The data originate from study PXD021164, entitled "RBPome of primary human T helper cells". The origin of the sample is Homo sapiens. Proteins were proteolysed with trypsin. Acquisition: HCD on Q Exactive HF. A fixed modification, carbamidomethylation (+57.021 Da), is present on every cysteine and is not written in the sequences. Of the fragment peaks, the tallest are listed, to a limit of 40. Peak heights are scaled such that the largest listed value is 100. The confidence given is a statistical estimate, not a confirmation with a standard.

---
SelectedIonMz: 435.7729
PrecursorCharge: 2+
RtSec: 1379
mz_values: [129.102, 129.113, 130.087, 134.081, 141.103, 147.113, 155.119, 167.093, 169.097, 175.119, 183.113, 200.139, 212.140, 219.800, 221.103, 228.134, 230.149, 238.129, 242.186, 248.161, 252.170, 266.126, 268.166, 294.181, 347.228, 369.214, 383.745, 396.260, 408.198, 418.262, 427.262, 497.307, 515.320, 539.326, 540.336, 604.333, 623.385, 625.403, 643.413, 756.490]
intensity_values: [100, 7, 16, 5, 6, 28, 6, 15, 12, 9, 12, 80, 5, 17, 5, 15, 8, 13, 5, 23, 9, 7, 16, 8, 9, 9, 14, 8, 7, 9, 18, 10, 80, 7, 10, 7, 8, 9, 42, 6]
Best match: NLKPAVTK
How sure: confident
Elemental formula: C39H71N11O11; Mass error: -2.5 ppm; Bonds covered: 7 of 7
Interpreted peaks:
y1-H2O	129.102
y1-NH3	130.087
int(PA-CO)	141.103
y1	147.113
int(PA)	169.097
a2	200.139
b2	228.134
y2-H2O	230.149
int(LK)	242.186
y2	248.161
int(PAV)	268.166
y3	347.228
int(PAVT)	369.214
int(KPAV)	396.260
y4	418.262
parent-NH3²⁺	427.262
y5-H2O	497.307
y5	515.320
b6	623.385
y6-H2O	625.403
y6	643.413
y7	756.490